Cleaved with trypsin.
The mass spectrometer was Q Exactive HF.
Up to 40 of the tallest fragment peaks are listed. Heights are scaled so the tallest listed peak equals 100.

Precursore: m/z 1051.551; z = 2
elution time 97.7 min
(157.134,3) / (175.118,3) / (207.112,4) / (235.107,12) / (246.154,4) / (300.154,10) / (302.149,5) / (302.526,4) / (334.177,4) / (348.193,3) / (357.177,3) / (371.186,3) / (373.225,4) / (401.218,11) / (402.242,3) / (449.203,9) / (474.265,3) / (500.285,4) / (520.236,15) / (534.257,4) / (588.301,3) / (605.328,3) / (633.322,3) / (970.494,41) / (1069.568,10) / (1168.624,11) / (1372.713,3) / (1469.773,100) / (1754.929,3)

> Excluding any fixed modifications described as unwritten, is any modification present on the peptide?
No.

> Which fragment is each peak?
y15 = 1469.773; y10 = 970.494; b2 = 235.107; y12 = 1168.624; b4-H2O = 401.218; internal IAD = 300.154; y11 = 1069.568; internal PGF = 302.149; y2 = 246.154; internal PGFVV = 500.285; a2 = 207.112; b5 = 534.257; b6 = 633.322; y14 = 1372.713; y4 = 474.265; a6 = 605.328; y1 = 175.118; b3 = 348.193; y18 = 1754.929

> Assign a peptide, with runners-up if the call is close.
YAIADVPGFVVPGGAVDVEAR, probability 99%

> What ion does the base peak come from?
Peak at m/z 1469.773, assigned y15: the last 15 residues (PGFVVPGGAVDVEAR), charge 1+.

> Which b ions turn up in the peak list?
b2, b3, b5 and b6.

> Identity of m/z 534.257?
m/z: 534.257 | Ion: b5 | Description: the first 5 residues (YAIAD), charge 1+